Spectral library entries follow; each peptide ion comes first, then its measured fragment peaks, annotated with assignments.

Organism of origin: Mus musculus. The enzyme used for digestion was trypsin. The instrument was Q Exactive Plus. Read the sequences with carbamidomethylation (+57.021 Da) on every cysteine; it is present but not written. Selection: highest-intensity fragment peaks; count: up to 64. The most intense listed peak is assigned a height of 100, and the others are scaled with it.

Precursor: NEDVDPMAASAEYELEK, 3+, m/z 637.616
"133.061","29"  "136.075","63"(immonium Y)  "147.113","50"(y1+)
"155.081","16"  "159.077","28"(int AS)  "171.091","17"
"173.092","84"(int AE-CO)  "173.129","15"  "175.119","51"
"187.108","11"  "197.129","11"  "199.182","12"
"201.087","100"(int AE)  "201.104","25"  "201.123","15"
"212.103","33"  "215.139","30"(int EL-CO)  "216.098","28"(a2+)
"242.149","15"  "243.134","13"(int EL)  "244.093","39"(b2+)
"244.166","15"  "258.144","28"(y2-H2O+)  "272.124","36"
"276.156","12"(y2+)  "293.113","32"(int EY)  "338.183","11"
"359.119","31"(b3+)  "389.240","47"(y3+)  "419.247","24"
"447.256","75"  "518.284","30"(y4+)  "555.206","34"(b5-H2O+)
"573.217","16"(b5+)  "596.257","14"  "619.300","15"
"645.333","32"  "665.305","17"  "670.265","56"(b6+)
"673.306","15"  "681.345","67"(y5+)  "690.336","59"
"766.376","12"  "789.385","33"  "790.379","11"
"801.302","55"(b7+)  "803.423","26"  "805.371","12"
"810.383","72"(y6+)  "819.388","28"  "854.893","12"
"872.350","33"(b8+)  "881.427","52"(y7+)  "943.400","35"(b9+)
"955.453","11"  "968.462","74"(y8+)  "975.507","12"
"1021.479","11"(y9-H2O+)  "1039.488","51"(y9+)  "1080.464","27"
"1081.452","11"  "1092.514","12"(y10-H2O+)  "1110.533","40"(y10+)
"1194.521","15"
Confidence: almost certain, 99%

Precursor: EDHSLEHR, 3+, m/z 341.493
"72.081","20"  "84.045","69"(immonium E-H2O)  "84.081","21"
"86.097","45"(immonium L/I)  "88.040","6"(immonium D)  "102.055","73"(a1+)
"110.071","100"(immonium H)  "112.087","9"(immonium R-NH3)  "116.070","4"
"129.102","14"  "130.050","9"  "130.086","4"
"136.076","12"  "147.113","7"  "156.076","7"
"156.592","10"(y2++)  "157.108","4"(y1-H2O+)  "158.092","7"(y1-NH3+)
"171.148","5"  "173.128","25"(int SL-CO)  "175.119","62"(y1+)
"181.060","6"  "195.087","4"  "199.071","9"
"201.122","5"(int SL)  "212.108","9"(y3-H2O++)  "221.102","4"
"225.098","11"(int HS)  "225.590","15"  "227.065","5"(b2-H2O+)
"235.143","4"  "244.165","6"  "249.099","7"
"253.092","13"(int DH)  "268.626","9"  "277.655","4"(y4++)
"294.166","7"(y2-H2O+)  "295.150","5"(y2-NH3+)  "303.177","9"
"312.177","84"(y2+)  "319.170","4"  "321.171","6"(y5++)
"335.488","4"(parent-H2O+++)  "336.129","15"  "359.028","18"
"364.124","23"(b3-H2O+)  "382.134","2"(b3+)  "389.702","5"(y6++)
"405.150","2"  "406.182","6"  "423.159","11"
"423.209","31"(y3-H2O+)  "433.145","19"  "441.219","33"(y3+)
"451.156","34"(b4-H2O+)  "518.235","5"  "536.245","6"
"546.229","12"  "554.305","7"(y4+)  "564.241","8"(b5-H2O+)
"583.278","4"  "623.325","4"(y5-H2O+)  "641.334","17"(y5+)
"651.321","4"
Confidence: almost certain, 99%